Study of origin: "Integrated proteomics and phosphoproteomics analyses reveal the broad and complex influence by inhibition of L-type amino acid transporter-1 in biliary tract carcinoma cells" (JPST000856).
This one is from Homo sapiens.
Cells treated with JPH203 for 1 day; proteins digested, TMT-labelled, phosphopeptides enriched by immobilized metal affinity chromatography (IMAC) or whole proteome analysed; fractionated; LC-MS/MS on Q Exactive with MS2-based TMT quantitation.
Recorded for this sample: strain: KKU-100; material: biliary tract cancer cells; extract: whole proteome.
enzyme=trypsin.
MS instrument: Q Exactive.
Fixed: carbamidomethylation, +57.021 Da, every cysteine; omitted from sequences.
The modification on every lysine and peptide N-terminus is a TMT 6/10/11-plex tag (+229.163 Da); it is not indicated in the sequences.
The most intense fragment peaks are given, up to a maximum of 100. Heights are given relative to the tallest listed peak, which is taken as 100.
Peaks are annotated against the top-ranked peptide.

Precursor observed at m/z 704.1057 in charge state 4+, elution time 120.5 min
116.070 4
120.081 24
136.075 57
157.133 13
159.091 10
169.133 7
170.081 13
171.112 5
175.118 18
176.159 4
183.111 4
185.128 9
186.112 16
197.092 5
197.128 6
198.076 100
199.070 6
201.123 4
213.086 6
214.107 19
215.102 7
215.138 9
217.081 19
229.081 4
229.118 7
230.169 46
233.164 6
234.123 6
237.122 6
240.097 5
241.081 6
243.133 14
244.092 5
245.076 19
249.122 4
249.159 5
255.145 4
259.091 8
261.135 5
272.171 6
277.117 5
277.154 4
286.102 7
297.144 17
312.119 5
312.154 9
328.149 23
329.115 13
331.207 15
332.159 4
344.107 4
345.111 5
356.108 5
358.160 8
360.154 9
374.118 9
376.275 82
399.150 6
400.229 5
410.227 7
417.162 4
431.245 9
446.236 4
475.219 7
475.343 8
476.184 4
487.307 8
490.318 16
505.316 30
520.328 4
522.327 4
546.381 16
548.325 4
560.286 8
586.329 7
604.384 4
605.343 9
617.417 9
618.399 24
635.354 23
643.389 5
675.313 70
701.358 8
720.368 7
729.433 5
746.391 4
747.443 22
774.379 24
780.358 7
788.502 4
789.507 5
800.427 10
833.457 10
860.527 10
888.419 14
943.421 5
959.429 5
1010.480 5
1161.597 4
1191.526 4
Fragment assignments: {"y1": 376.275, "y2": 505.316, "y3": 618.399, "y4": 747.443, "y5": 860.527, "y6²⁺": 487.307, "b2": 431.245, "b3": 560.286, "b4": 675.313, "b5": 774.379, "b6": 888.419, "b9": 1191.526, "y4-H2O": 729.433, "y10-H2O²⁺": 746.391, "int(DEE-H2O)": 356.108, "int(ELD)": 358.160, "int(DEE)": 374.118, "imm(Y)": 136.075, "cleaved tag": 230.169}
Candidate sequences:
1) SNEDVNSSELDEEYLIELEK [99%]
Mods: only the fixed ones
Calculated monoisotopic mass: 2812.3908 Da
Backbone bonds with an ion: 12 of 19
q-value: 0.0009
Neutral mass: 2812.394 Da